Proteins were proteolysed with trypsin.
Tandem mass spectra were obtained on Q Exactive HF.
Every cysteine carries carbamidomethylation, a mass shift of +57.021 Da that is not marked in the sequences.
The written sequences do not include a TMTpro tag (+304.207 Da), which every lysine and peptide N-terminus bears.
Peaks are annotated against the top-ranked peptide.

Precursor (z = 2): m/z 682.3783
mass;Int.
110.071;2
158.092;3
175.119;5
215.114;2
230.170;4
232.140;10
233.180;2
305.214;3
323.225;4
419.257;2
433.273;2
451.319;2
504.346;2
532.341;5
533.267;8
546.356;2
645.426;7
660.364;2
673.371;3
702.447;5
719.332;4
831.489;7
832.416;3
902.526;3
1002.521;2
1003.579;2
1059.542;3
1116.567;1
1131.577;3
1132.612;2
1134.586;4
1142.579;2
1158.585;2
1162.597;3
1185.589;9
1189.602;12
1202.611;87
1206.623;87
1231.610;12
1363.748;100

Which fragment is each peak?
  175.119 y1+ +R
  232.140 y2+ +G
  533.267 y5+ +ATE
  719.332 y7+ +GE
  832.416 y8+ +L
  1002.521 y10+ +GL
  419.257 b2+ +GG
  532.341 b3+ +L
  645.426 b4+ +L
  702.447 b5+ +G
  831.489 b6+ +E
  902.526 b7+ +A
  1003.579 b8+ +T
  1132.612 b9+ +E
  158.092 y1-NH3+
  215.114 y2-NH3+
  504.346 a3+
  673.371 precursor-H2O++
  1363.748 precursor+
  305.214 cleaved tag

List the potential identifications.
GGLLGEATEGR
How sure: 99%

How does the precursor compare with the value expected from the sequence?
From the calculated m/z, 682.3787, an error of -0.5 ppm follows.

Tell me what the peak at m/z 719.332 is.
mz=719.332; ion=y7+; description=the last 7 residues (GEATEGR), charge 1+

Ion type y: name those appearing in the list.
y1, y2, y5, y7, y8 and y10.